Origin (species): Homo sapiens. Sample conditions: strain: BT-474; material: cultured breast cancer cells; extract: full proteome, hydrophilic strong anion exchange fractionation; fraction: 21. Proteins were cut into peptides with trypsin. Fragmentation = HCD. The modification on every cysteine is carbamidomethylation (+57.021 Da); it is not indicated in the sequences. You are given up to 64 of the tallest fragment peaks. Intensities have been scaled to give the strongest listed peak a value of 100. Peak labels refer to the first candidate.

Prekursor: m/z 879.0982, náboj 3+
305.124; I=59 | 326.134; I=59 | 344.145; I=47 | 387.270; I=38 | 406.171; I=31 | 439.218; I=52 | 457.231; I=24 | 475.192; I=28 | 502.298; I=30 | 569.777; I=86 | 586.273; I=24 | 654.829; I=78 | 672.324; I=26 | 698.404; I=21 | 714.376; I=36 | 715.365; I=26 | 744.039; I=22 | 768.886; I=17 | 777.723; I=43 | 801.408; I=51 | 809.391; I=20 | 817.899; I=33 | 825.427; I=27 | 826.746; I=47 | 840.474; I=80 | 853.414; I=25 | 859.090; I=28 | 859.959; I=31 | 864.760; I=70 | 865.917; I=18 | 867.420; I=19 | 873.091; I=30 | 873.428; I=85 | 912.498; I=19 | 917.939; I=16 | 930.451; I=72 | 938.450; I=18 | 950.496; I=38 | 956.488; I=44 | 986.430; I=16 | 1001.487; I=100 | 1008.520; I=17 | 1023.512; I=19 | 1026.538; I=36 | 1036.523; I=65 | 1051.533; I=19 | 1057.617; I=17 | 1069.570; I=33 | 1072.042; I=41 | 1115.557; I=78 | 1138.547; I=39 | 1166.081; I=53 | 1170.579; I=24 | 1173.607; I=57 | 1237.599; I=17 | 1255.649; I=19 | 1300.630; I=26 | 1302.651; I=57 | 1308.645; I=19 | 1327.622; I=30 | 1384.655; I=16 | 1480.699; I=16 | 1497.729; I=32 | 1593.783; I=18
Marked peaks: b2 = 305.124; int. DDL = 344.145; y3 = 387.270; b3 = 406.171; b4-H2O = 475.192; y4 = 502.298; y10++ = 569.777; y12++ = 654.829; y6 = 714.376; y21+++ = 744.039; y14++ = 768.886; y22+++ = 777.723; y7 = 801.408; b15-NH3++ = 809.391; b15++ = 817.899; y15++ = 825.427; y23+++ = 826.746; b16++ = 853.414; precursor-H2O+++ = 873.091; precursor-NH3+++ = 873.428; b17++ = 917.939; y8 = 930.451; y17++ = 950.496; b9 = 986.430; y9 = 1001.487; y19++ = 1036.523; y20++ = 1072.042; y21++ = 1115.557; y10 = 1138.547; y22++ = 1166.081; y12 = 1308.645; b12 = 1327.622; b13 = 1384.655; b14-NH3 = 1480.699; b14 = 1497.729
Call: [Carbamyl]-NFTSAGDHIIIDGLHAESPDDLVR (0.99)
Chemical formula: C113H175N33O40; Share of listed intensity explained: 61%; Protein: Mitochondrial intermediate peptidase (MIPEP, Q99797); Residues: 241-264; Taxon: Homo sapiens; Precursor neutral mass: 2634.273 Da; Residues whose order the peaks leave open: G6-D7, H8-I9, I11-D12, P19-D20, L22-R24